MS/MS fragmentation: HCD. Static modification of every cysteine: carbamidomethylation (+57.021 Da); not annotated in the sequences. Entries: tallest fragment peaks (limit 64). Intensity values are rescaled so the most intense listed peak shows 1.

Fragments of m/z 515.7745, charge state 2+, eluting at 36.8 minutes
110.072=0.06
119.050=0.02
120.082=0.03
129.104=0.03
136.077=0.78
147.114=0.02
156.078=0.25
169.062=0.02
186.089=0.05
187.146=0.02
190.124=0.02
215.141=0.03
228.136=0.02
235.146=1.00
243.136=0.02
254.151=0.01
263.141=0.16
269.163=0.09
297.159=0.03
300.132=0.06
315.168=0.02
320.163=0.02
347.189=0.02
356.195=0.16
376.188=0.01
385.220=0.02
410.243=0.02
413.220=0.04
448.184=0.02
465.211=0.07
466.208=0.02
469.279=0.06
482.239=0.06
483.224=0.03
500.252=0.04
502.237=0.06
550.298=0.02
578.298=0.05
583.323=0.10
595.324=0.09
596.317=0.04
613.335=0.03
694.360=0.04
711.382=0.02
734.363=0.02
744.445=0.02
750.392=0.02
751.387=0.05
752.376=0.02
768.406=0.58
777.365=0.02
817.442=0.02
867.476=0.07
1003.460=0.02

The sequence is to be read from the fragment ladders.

Neutral precursor mass: 1029.534 Da, from m/z 515.7745 at charge 2+.

y ladder, read from the C-terminal end, beginning with water plus a proton (19.018):
y1 156.078: +137.060 = H
y2 269.163: +113.085 = L/I
y3 356.195: +87.032 = S
y4 469.279: +113.084 = L/I
y5 583.323: +114.044 = N
y6 711.382: +128.059 = Q
y7 768.406: +57.024 = G
y8 867.476: +99.070 = V
Intact peptide (MH+) less the final y ion: 163.07 = Y

We read the b series from the N-terminus, starting from a proton (1.007):
b2 263.141: +262.134 = a gap (could be V + Y, in either order)
b3 320.163: +57.022 = G

The matched peptide reads YVGQNLSIH and has a calculated mass of 1029.524 Da. Telling L from I takes more than these masses.

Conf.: 0.99
Explained peaks: y1 (156.078), y2 (269.163), y3 (356.195), y4 (469.279), y4^2 (235.146), y5 (583.323), y6 (711.382), y7 (768.406), y8 (867.476), b2 (263.141), b3 (320.163), y6-NH3 (694.360), y6-H2O^2 (347.189), y7-H2O (750.392), internal GQ (186.089), internal NL (228.136), internal NLS-H2O (297.159), internal GQN (300.132), internal NLS (315.168), internal GQNL (413.220), immonium H (110.072), immonium Y (136.077)